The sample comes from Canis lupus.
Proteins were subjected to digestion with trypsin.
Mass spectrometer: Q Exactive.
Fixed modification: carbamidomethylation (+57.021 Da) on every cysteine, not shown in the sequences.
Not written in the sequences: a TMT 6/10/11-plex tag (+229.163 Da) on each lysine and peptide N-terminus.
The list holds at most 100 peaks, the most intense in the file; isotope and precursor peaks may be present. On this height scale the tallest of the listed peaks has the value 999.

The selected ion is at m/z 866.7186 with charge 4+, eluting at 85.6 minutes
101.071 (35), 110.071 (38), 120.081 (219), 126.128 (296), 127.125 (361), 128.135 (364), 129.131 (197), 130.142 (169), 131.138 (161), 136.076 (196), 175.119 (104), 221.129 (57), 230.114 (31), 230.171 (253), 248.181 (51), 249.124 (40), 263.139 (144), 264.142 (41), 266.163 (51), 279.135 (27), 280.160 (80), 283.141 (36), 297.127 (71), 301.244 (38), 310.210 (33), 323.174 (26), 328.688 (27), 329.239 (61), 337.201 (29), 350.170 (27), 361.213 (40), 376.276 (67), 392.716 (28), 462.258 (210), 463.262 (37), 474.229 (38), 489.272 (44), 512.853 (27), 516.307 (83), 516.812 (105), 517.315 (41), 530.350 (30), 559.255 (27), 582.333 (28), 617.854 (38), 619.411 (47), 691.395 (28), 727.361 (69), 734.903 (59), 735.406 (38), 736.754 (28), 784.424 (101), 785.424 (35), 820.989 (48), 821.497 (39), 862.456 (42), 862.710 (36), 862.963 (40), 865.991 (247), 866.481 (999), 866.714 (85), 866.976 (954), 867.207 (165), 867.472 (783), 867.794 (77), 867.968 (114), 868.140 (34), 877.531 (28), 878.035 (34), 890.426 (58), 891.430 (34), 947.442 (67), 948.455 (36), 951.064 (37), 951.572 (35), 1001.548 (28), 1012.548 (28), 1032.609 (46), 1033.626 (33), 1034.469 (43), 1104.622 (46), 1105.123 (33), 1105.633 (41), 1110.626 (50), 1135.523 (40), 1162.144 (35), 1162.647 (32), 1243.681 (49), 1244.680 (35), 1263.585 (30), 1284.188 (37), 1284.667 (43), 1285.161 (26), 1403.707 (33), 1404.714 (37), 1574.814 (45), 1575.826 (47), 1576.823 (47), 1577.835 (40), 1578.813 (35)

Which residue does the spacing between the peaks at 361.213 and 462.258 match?
The step is 101.045; threonine (T) has residue mass 101.048 and matches it.

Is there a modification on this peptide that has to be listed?
None to report.

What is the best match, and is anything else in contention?
MTPPQLDEDGSYFLYSKLSVDKSR
How sure: near certain
Could also be: -

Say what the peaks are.
imm(Q): 101.07
imm(F): 120.08
reporter ion: 126.13
reporter ion: 127.13
reporter ion: 128.14
reporter ion: 129.13
reporter ion: 130.14
reporter ion: 131.14
imm(Y): 136.08
y1: 175.12
tag ion: 230.17
y3^2+: 310.21
internal PPQ: 323.17
b1: 361.21
b2: 462.26
b2 iso1: 463.26
y3: 619.41
y15^3+: 736.75
b5: 784.42
b5 iso1: 785.42
y10^2+: 820.99
y10^2+ iso1: 821.50
parent-NH3^4+: 862.46
parent-NH3^4+ iso1: 862.71
parent-NH3^4+ iso2: 862.96
parent^4+: 866.71
y11^2+: 877.53
y11^2+ iso1: 878.04
y12^2+: 951.06
y12^2+ iso1: 951.57
y22^3+: 1001.55
b7: 1012.55
y13^2+: 1032.61
y7: 1033.63
y15^2+: 1104.62
y15^2+ iso1: 1105.12
y15^2+ iso2: 1105.63
y16^2+: 1162.14
y16^2+ iso1: 1162.65
y18^2+: 1284.19

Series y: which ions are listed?
y1, y3, y7, y10, y11, y12, y13, y15, y16, y18 and y22.

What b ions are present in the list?
b1, b2, b5 and b7.

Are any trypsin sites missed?
Missed cleavages: 2; C-terminal to K17 and K22.